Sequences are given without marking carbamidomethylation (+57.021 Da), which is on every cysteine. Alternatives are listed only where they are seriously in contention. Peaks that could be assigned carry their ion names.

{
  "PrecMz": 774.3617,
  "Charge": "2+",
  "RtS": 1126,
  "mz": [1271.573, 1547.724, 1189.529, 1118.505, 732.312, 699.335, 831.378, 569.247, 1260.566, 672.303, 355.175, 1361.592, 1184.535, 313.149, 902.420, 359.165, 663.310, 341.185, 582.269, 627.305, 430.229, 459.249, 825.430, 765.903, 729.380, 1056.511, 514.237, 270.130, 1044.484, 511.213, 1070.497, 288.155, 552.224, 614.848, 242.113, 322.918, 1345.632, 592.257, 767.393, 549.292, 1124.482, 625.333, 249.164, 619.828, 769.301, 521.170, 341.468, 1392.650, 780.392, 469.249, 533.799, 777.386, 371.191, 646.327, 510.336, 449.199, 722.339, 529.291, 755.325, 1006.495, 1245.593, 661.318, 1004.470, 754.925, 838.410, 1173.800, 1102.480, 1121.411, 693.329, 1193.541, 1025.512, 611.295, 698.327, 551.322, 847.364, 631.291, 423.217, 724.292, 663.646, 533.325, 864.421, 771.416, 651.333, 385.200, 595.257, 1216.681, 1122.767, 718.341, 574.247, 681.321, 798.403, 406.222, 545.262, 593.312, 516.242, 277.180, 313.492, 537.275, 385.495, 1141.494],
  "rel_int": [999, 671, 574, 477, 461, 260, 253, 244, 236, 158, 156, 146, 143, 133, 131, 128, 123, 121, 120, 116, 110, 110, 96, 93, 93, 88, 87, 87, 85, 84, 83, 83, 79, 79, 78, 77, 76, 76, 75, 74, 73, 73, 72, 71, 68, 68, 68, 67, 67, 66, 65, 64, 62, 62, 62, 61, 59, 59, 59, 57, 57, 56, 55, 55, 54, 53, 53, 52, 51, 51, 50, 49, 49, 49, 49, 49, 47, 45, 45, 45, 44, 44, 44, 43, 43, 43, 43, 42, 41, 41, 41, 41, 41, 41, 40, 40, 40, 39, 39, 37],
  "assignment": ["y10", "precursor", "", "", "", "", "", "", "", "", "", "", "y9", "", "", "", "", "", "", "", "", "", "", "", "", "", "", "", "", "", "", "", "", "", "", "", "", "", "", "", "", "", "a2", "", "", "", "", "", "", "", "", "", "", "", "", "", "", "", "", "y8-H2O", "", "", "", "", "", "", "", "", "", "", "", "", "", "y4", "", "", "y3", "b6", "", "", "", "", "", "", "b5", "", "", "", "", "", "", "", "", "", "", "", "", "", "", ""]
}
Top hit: YISCAECLKFEK (prob. 90%)
Modified residues: only the fixed ones; Molecular formula: C68H106N16O21S2; Monoisotopic mass: 1546.7160 Da; Error: -4.6 ppm; Intensity explained: 20%; Order not shown by the fragments: Y1-I2, C4-A5, C7-L8, F10-K12

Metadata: The sample was prepared from Homo sapiens. Enzyme used for proteolysis: trypsin. Instrument of acquisition: maXis.